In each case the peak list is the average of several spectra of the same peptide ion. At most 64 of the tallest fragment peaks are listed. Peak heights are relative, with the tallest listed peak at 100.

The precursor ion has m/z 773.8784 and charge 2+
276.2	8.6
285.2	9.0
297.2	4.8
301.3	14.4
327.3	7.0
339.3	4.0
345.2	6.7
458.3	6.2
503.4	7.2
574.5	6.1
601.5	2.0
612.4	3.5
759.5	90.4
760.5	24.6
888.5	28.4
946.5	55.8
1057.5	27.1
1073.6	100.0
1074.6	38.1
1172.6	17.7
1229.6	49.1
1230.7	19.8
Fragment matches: 1073.6 is y10; 759.5 is y7; 1229.6 is y12; 1074.6 is y10 13C; 888.5 is y8; 760.5 is y7 13C; 1230.7 is y12 13C; 1172.6 is y11; 301.3 is b3-NH3; 574.5 is a6
Call: FVAGVQGESPADVDR [very likely]
Modifications: none | Intensity explained: 73% | Order not fixed by the main ion series: F1-A3, Q6-G7, S9-R15

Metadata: Organism(s): Zea mays. Note that fragmentation was by HCD. MS2 resolution: low (0.5 m/z tolerance).